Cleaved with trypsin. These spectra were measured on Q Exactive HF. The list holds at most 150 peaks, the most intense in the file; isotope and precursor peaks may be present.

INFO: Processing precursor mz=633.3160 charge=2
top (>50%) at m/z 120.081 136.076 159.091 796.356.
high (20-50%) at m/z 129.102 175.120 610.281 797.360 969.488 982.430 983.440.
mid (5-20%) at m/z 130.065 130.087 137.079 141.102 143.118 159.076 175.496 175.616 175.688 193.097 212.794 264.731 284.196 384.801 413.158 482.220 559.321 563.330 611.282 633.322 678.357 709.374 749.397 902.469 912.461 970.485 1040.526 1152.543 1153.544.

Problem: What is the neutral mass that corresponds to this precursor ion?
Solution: A neutral mass of 1264.617 Da follows from (m/z − 1.00728) × 2.

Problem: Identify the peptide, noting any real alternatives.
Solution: LGLWWQC[Carbamidomethyl]FR [near certain]

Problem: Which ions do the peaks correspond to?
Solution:
175.120: y1
482.220: y3
610.281: y4
796.356: y5
982.430: y6
1152.543: y8
284.196: b3
143.118: a2
633.322: parent^2
120.081: immonium F
159.091: immonium W
611.282: y4 13C
797.360: y5 13C
983.440: y6 13C
1153.544: y8 13C